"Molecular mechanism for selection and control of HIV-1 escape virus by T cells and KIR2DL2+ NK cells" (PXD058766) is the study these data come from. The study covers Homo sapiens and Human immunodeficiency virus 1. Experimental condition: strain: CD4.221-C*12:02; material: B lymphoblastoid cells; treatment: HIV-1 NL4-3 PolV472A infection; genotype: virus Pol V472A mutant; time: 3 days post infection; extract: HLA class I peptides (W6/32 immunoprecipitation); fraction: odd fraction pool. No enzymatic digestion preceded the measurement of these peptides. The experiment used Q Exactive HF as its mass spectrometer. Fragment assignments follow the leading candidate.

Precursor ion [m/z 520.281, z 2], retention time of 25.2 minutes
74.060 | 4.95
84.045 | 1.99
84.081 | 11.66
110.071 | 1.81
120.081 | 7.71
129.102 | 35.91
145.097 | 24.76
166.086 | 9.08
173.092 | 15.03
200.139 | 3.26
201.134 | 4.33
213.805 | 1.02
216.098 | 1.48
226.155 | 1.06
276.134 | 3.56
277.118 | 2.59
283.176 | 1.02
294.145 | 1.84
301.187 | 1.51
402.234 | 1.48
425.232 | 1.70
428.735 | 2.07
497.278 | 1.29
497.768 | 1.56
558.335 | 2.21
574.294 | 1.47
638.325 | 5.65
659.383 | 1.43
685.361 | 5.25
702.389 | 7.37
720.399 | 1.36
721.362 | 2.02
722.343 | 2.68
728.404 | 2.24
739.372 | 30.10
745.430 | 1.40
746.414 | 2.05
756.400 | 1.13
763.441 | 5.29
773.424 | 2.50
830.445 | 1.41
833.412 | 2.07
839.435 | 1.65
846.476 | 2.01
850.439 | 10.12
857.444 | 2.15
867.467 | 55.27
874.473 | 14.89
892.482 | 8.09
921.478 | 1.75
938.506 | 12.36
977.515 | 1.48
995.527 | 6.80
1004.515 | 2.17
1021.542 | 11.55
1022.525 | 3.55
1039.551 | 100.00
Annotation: 166.086 y1 +F; 294.145 y2 +Q; 638.325 y5 +RTS; 739.372 y6 +T; 867.467 y7 +K; 938.506 y8 +A; 173.092 b2 +TA; 301.187 b3 +K; 402.234 b4 +T; 558.335 b5 +R; 659.383 b6 +T; 746.414 b7 +S; 874.473 b8 +Q; 276.134 y2-H2O; 277.118 y2-NH3; 721.362 y6-H2O; 722.343 y6-NH3; 850.439 y7-NH3; 425.232 y7-H2O++; 921.478 y8-NH3; 283.176 b3-H2O; 728.404 b7-H2O; 857.444 b8-NH3; 428.735 b8-H2O++; 74.060 a1; 145.097 a2; 846.476 a8; 1039.551 p; 200.139 internal AK; 216.098 internal SQ; 84.045 imm Q-NH3; 84.081 imm K-NH3; 120.081 imm F
Leading candidate: TAKTRTSQF 99%
PTMs: none; Calculated monoisotopic mass: 1038.5458 Da; Intensity explained: 75%; Bond coverage: 8 of 8; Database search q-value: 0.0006; From protein: Aryl hydrocarbon receptor nuclear translocator (ARNT, P27540); Observed mass: 1038.547 Da; Residues whose order the peaks leave open: none